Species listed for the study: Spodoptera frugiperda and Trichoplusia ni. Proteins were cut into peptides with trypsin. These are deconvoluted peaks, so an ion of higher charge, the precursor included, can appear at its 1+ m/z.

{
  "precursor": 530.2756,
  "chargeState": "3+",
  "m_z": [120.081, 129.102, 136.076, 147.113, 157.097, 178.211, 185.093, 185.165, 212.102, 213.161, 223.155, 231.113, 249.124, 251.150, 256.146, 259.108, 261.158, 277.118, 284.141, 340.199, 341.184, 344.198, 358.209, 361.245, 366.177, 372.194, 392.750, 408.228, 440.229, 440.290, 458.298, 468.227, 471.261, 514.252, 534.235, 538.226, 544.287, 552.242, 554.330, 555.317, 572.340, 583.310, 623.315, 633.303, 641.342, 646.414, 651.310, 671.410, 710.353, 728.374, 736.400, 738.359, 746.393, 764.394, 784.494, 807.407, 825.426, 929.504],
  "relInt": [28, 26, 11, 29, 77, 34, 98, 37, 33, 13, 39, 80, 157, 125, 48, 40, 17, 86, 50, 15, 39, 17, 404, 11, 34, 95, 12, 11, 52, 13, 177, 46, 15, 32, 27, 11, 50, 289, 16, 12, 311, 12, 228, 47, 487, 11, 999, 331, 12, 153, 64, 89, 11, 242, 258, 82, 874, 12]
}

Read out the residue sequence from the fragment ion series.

The precursor, m/z 530.2756 with charge state 3+, has neutral mass 1587.805 Da.

y-ion series, C-terminus onward, starting at 19.018 (water plus a proton):
y1 147.113: +128.095 = K
y2 261.158: +114.045 = N
y3 358.209: +97.051 = P
y4 544.287: +186.078 = W
y5 641.342: +97.055 = P
y6 728.374: +87.032 = S
y7 825.426: +97.052 = P
Step from the final y ion to the whole peptide (MH+): 763.39 = a gap, left open

b series, read from the N-terminus, starting from a proton (1.007):
b2 251.150: +250.143 = possibly H + L/I
b3 366.177: +115.027 = a mass that would fit D
b(n) 552.242: +186.065 = possibly W, or A + D, or E + G
b(n) 651.310: +99.068 = V
b(n) 764.394: +113.084 = L/I

So far the sequence reads <250.143><115.027><186.065>VLPSPWPNK, with masses in place of the unread parts. I and L are not distinguished.

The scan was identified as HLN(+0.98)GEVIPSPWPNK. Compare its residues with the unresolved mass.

Gap 250.143 -> HL (250.143)
Gap 115.027 -> N(+0.98) (115.027)
Gap 186.065 -> GE (186.064)
The whole peptide comes to 1587.805 Da, against 1587.805 measured.

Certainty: 99%
Peak annotations:
y1 +K: 147.113
y2 +N: 261.158
y3 +P: 358.209
y4 +W: 544.287
y5 +P: 641.342
y6 +S: 728.374
y7 +P: 825.426
b2 +HL: 251.150
b3 +N(+0.98): 366.177
b4 2+ +G: 212.102
b5 +E: 552.242
b6 +V: 651.310
b7 +I: 764.394
y1-H2O: 129.102
y3-H2O: 340.199
y3-NH3: 341.184
b5-H2O: 534.235
b6-H2O: 633.303
a2: 223.155
a6: 623.315
a7: 736.400
PS-CO internal: 157.097
PS internal: 185.093
VI-CO internal: 185.165
VI internal: 213.161
PW-CO internal: 256.146
PW internal: 284.141
PSPW internal: 468.227